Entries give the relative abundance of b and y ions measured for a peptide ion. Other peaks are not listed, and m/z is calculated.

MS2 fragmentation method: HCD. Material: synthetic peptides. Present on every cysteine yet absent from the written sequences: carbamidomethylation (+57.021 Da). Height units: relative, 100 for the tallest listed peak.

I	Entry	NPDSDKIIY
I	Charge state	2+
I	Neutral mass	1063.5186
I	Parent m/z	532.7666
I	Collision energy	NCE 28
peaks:
"950.4829","3" = y8
"883.4520","35" = b8
"853.4302","17" = y7
"770.3679","63" = b7
"738.4033","15" = y6
"657.2839","18" = b6
"651.3712","4" = y5
"536.3442","2" = y4
"529.1889","4" = b5
"475.7451","84" = y8(2+)
"442.2296","9" = b8(2+)
"414.1619","3" = b4
"408.2493","1" = y3
"385.6876","5" = b7(2+)
"327.1299","3" = b3
"295.1652","31" = y2
"212.1030","14" = b2
"182.0812","100" = y1

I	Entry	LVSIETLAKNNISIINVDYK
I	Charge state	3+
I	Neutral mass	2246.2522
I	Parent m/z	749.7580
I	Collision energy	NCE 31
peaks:
"1491.8165","5" = y13
"1420.7794","7" = y12
"1292.6844","15" = y11
"1183.6681","14" = b11
"1178.6416","7" = y10
"1069.6252","3" = b10
"1067.5913","9" = y19(2+)
"1064.5986","8" = y9
"1018.0571","66" = y18(2+)
"974.5411","9" = y17(2+)
"951.5146","100" = y8
"917.9991","30" = y16(2+)
"864.4825","26" = y7
"853.4778","21" = y15(2+)
"827.4873","3" = b8
"802.9540","9" = y14(2+)
"751.3985","55" = y6
"746.4119","19" = y13(2+)
"710.8934","10" = y12(2+)
"692.3958","3" = b13(2+)
"648.8797","2" = b12(2+)
"643.3661","6" = b6
"638.3144","44" = y5
"592.3377","10" = b11(2+)
"542.3184","6" = b5
"524.2715","20" = y4
"425.2031","37" = y3
"413.2758","5" = b4
"310.1761","75" = y2
"300.1918","42" = b3
"213.1598","96" = b2
"147.1128","16" = y1

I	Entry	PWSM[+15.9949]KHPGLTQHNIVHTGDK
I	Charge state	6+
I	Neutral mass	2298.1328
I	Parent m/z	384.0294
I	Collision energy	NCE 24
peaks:
"710.3706","12" = y13(2+)
"656.3362","51" = y6
"646.3018","25" = b5
"640.3162","20" = b11(2+)
"625.3178","19" = y11(2+)
"576.2869","20" = b10(2+)
"557.2678","67" = y5
"548.6086","25" = b14(3+)
"525.7631","20" = b9(2+)
"510.9139","67" = b13(3+)
"510.7647","39" = y9(2+)
"506.2671","33" = y14(3+)
"473.9161","38" = y13(3+)
"472.8996","11" = b12(3+)
"469.2211","22" = b8(2+)
"454.9090","12" = y12(3+)
"442.2352","48" = y8(2+)
"427.2133","13" = b11(3+)
"420.2089","100" = y4
"417.2143","38" = y11(3+)
"392.1840","53" = b6(2+)
"385.2138","33" = y7(2+)
"384.5271","49" = b10(3+)
"340.8456","18" = y9(3+)
"328.6718","16" = y6(2+)
"319.1612","69" = y3
"313.1498","13" = b8(3+)
"284.1393","41" = b2
"279.1375","23" = y5(2+)
"262.1397","13" = y2
"261.7917","28" = b6(3+)
"210.6081","25" = y4(2+)
"147.1128","55" = y1

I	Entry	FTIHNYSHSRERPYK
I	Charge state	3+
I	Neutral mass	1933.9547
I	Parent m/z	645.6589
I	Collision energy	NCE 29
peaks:
"894.9319","14" = b14(2+)
"894.4504","15" = y14(2+)
"843.9266","49" = y13(2+)
"787.3846","100" = y12(2+)
"718.8551","74" = y11(2+)
"661.8336","17" = y10(2+)
"613.3093","11" = b5
"580.3020","6" = y9(2+)
"499.2664","8" = b4
"249.1234","13" = b2
"147.1128","17" = y1

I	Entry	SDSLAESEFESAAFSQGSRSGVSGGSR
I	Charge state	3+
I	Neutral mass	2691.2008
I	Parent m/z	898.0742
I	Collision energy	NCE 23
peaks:
"1245.5782","5" = y25(2+)
"1202.0623","10" = y24(2+)
"1145.5201","93" = y23(2+)
"1110.0016","86" = y22(2+)
"1045.4803","100" = y21(2+)
"1001.9643","34" = y20(2+)
"937.4430","56" = y19(2+)
"863.9088","27" = y18(2+)
"819.3367","5" = b8
"799.3875","26" = y17(2+)
"755.8715","11" = y16(2+)
"720.3529","19" = y15(2+)
"690.2941","5" = b7
"684.8344","13" = y14(2+)
"611.3002","11" = y13(2+)
"603.2620","15" = b6
"567.7842","4" = y12(2+)
"503.7549","4" = y11(2+)
"474.2195","21" = b5
"403.1823","17" = b4
"290.0983","14" = b3
"203.0663","4" = b2
"175.1190","4" = y1

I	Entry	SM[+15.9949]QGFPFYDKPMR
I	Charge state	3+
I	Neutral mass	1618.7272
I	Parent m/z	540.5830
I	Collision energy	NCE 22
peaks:
"1053.5186","5" = y8
"809.3975","3" = y6
"693.3372","100" = y11(2+)
"646.3341","4" = y5
"629.3079","52" = y10(2+)
"600.7972","10" = y9(2+)
"567.2231","4" = b5
"531.3072","4" = y4
"527.2629","23" = y8(2+)
"420.1548","3" = b4
"405.2024","3" = y6(2+)
"403.2122","4" = y3
"363.1333","8" = b3
"323.6707","1" = y5(2+)
"266.1572","2" = y4(2+)
"235.0747","28" = b2
"175.1190","2" = y1

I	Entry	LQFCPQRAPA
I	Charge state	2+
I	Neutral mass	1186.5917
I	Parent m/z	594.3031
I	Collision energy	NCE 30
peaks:
"1074.5149","2" = y9
"1001.4985","12" = b8
"946.4564","100" = y8
"930.4614","7" = b7
"799.3879","39" = y7
"774.3604","1" = b6
"646.3018","1" = b5
"639.3573","90" = y6
"549.7793","1" = b9(2+)
"549.2490","3" = b4
"542.3045","2" = y5
"537.7611","1" = y9(2+)
"501.2529","2" = b8(2+)
"473.7318","1" = y8(2+)
"465.7343","2" = b7(2+)
"414.2459","8" = y4
"400.1976","4" = y7(2+)
"389.2183","14" = b3
"320.1823","6" = y6(2+)
"258.1448","3" = y3
"242.1499","69" = b2
"187.1077","30" = y2

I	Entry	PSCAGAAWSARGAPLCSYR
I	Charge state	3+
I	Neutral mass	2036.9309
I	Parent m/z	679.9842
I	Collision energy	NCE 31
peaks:
"1243.5637","2" = b13
"970.9464","100" = y18(2+)
"927.4304","69" = y17(2+)
"923.4404","5" = y8
"866.4189","2" = y7
"847.4150","54" = y16(2+)
"811.8964","67" = y15(2+)
"795.3818","5" = y6
"783.3857","9" = y14(2+)
"747.8672","18" = y13(2+)
"712.3486","11" = y12(2+)
"619.3090","4" = y11(2+)
"615.2555","2" = b7
"416.1598","4" = b4
"398.1945","2" = y6(2+)
"345.1227","6" = b3
"185.0921","14" = b2
"175.1190","9" = y1

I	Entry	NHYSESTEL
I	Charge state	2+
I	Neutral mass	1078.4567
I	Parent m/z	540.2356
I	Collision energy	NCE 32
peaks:
"948.3694","26" = b8
"819.3268","13" = b7
"718.2791","25" = b6
"631.2471","56" = b5
"502.2045","31" = b4
"415.1725","71" = b3
"261.1445","8" = y2
"252.1091","100" = b2
"132.1019","94" = y1

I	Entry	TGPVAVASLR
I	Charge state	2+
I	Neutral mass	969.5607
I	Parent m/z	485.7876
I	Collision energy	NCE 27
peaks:
"869.5203","2" = y9
"812.4988","5" = y8
"715.4461","10" = y7
"683.3723","1" = b8
"616.3777","53" = y6
"596.3402","1" = b7
"545.3406","32" = y5
"525.3031","3" = b6
"446.2722","22" = y4
"435.2638","6" = y9(2+)
"426.2347","9" = b5
"406.7531","100" = y8(2+)
"375.2350","6" = y3
"358.2267","1" = y7(2+)
"355.1976","7" = b4
"308.6925","1" = y6(2+)
"288.2030","1" = y2
"256.1292","7" = b3
"175.1190","2" = y1
"159.0764","4" = b2